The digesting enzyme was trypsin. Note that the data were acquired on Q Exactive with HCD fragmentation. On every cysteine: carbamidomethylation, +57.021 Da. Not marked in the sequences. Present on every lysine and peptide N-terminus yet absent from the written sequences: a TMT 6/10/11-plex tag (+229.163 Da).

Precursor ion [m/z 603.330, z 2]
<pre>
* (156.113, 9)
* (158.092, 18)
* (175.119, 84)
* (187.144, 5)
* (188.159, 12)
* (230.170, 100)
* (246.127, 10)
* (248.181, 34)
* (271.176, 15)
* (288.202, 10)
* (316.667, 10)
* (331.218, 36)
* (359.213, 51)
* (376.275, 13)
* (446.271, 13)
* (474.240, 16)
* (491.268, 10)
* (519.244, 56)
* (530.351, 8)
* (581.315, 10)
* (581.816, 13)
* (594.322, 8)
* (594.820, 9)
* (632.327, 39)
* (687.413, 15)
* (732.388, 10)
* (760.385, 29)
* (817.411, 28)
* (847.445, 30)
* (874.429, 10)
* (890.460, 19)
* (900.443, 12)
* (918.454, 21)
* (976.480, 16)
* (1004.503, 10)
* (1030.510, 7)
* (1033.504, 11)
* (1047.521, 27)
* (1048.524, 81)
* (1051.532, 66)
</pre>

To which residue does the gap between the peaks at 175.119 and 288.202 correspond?
Here the gap is 113.083, a match for leucine or isoleucine (L/I) with its residue mass of 113.084.

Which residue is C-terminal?
Arginine, R.

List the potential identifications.
ECLQGTIR
Conf.: very strong

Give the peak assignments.
y1 +R 175.12
y2 +I 288.20
y4 +GT 446.27
y6 +LQ 687.41
y7 +C 847.45
b1 +E 359.21
b2 +C 519.24
b3 +L 632.33
b4 +Q 760.39
b5 +G 817.41
b6 +T 918.45
y1-NH3 158.09
y2-NH3 271.18
b6-H2O 900.44
a1 331.22
a4 732.39
a6 890.46
p-H2O++ 594.32
p-NH3++ 594.82
whole tag 230.17

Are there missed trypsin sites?
The peptide contains none.

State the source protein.
RanBP-type and C3HC4-type zinc finger-containing protein 1 (RBCK1, Q9BYM8), residues 307 to 314.

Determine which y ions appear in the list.
y1, y2, y4, y6 and y7.

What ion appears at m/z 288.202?
The peak at m/z 288.202 belongs to y2, i.e. the last 2 residues (IR), charge 1+.